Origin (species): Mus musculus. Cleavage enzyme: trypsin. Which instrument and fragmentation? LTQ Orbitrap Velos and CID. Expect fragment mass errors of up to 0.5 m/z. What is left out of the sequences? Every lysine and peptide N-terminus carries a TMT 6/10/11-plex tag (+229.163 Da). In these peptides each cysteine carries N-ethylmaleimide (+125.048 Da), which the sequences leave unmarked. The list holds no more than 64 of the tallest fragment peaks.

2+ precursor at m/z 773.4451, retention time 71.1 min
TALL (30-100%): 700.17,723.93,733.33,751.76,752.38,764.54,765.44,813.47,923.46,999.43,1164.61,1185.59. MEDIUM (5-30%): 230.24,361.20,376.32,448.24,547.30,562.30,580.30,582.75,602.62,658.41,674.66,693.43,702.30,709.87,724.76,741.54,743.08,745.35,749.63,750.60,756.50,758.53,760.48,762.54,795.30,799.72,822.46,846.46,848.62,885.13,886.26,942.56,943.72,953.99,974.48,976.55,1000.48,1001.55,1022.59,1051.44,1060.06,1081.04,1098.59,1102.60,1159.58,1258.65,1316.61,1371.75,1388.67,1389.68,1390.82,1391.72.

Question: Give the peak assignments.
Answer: 700.17 -> y(6) | 813.47 -> y(7) +L | 999.43 -> y(8) +W | 1098.59 -> y(9) +V | 1185.59 -> y(10) +S | 361.20 -> b(1) +M | 448.24 -> b(2) +S | 547.30 -> b(3) +V | 733.33 -> b(4) +W | 846.46 -> b(5) +L | 974.48 -> b(6) +Q | 1102.60 -> b(7) +Q | 1159.58 -> b(8) +G | 1258.65 -> b(9) +V | 1371.75 -> b(10) +L | 764.54 -> p-H2O²⁺ | 1000.48 -> y(8)+i

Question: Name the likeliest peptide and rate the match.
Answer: MSVWLQQGVLR
Estimated confidence: 99%